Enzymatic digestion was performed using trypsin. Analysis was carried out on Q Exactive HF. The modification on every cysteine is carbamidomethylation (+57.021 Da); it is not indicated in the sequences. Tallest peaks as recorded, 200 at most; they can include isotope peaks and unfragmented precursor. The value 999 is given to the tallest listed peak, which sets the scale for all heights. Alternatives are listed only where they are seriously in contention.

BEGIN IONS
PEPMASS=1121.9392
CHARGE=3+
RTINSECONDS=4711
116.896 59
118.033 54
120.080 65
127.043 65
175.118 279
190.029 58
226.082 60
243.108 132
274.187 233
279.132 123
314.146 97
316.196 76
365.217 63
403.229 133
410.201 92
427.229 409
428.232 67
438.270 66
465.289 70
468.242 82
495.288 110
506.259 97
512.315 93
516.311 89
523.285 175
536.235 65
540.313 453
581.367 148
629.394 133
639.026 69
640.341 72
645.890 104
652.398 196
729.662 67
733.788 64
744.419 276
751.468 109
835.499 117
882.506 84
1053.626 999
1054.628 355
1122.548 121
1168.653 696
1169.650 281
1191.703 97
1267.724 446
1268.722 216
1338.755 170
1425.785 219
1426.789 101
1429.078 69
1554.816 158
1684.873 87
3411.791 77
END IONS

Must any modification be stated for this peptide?
The answer is no.

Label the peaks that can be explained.
  175.118 y1 +R
  274.187 y2 +V
  403.229 y3 +E
  516.311 y4 +L
  629.394 y5 +I
  744.419 y6 +D
  1053.626 y9 +PLV
  1168.653 y10 +D
  1267.724 y11 +V
  1338.755 y12 +A
  1425.785 y13 +S
  1554.816 y14 +E
  427.229 b4
  540.313 b5 +I
  835.499 b8 +PVV
  1191.703 b12
  410.201 b4-NH3
  523.285 b5-NH3
  512.315 a5
  243.108 internal-NQ
  314.146 internal-ANQ
  438.270 internal-QIPV
  581.367 internal-PVVSVV
  428.232 b4 iso1
  1054.628 y9 iso1
  1169.650 y10 iso1
  1268.722 y11 iso1
  1426.789 y13 iso1

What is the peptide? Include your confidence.
LANQIPVVSVVAVMGTTEESAVDPLVDILEVR
Probability correct: 0.99

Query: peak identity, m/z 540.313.
The peak at m/z 540.313 is the ion b5, which here means the first 5 residues (LANQI), charge 1+.